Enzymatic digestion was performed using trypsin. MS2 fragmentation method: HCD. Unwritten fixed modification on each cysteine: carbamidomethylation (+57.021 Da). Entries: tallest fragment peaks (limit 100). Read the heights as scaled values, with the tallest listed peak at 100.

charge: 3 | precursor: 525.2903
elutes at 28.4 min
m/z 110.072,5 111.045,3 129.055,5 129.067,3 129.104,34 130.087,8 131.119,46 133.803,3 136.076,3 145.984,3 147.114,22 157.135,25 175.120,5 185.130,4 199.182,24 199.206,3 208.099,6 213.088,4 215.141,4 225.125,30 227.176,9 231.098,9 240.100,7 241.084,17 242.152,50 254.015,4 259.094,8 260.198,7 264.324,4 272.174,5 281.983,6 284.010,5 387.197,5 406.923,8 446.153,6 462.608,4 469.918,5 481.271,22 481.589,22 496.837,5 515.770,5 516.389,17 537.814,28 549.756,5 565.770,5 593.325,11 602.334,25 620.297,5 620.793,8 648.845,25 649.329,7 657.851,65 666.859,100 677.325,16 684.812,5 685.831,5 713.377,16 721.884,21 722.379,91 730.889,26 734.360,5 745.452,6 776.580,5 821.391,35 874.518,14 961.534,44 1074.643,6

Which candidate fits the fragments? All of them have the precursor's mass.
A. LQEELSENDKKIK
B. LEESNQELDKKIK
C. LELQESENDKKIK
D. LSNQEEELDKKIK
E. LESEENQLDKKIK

LQEELSENDKKIK (A). Match counts for b and y ions: 11 for A, 4 for B, 7 for C, 4 for D and 4 for E.

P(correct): 99%
Explained peaks:
129.104  y1-18
130.087  y1-17
147.114  y1
225.125  b2-17
231.098  internal-EE-28
241.084  internal-EE-18
242.152  b2
259.094  internal-EE
260.198  y2
446.153  internal-SEND
481.271  y8^2+
516.389  y4
537.814  y9^2+
593.325  y10-18^2+
602.334  y10^2+
649.329  b11-17^2+
657.851  y11-18^2+
666.859  y11^2+
721.884  y12-18^2+
722.379  y12-17^2+
730.889  y12^2+
745.452  y6
961.534  y8